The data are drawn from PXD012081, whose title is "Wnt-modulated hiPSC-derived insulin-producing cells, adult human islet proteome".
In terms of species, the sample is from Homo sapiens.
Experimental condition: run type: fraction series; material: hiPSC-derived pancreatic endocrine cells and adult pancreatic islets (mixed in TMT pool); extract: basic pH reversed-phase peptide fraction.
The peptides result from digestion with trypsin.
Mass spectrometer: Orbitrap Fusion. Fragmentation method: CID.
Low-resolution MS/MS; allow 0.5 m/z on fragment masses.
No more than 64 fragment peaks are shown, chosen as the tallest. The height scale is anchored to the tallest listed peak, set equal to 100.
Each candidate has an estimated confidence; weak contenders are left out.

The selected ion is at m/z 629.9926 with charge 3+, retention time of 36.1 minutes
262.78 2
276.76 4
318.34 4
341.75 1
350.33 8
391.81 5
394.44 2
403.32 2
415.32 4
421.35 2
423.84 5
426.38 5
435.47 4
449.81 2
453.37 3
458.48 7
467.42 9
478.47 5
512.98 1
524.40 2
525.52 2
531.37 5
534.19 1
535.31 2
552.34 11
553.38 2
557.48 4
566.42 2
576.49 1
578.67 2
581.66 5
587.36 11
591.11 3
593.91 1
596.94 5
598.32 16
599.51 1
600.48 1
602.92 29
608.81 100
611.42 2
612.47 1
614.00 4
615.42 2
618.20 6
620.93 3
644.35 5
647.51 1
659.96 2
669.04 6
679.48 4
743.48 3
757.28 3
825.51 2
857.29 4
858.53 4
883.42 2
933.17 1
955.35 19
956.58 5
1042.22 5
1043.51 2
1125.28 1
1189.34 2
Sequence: [+229.1629]-ANHM[+15.9949]M[+15.9949]SPTLIQIDR (prob. 99%)
Modifications: a TMT 6/10/11-plex tag on the N-terminus, oxidation on M4 and oxidation on M5
Formula: C76[13C]4H135N22[15N]O25S2
Monoisotopic mass: 1886.9545 Da
Precursor error: +0.8 ppm
Intensity explained: 26%
Species: Homo sapiens
Neutral mass: 1886.956 Da
Matched peaks:
403.32: y3
531.37: y4
644.35: y5
858.53: y7
955.35: y8
478.47: y8 2+
669.04: y11 2+
415.32: b2
552.34: b3
276.76: b3 2+
350.33: b4 2+
423.84: b5 2+
467.42: b6 2+
679.48: b10 2+
743.48: b11 2+
535.31: b3-NH3
553.38: b3 iso1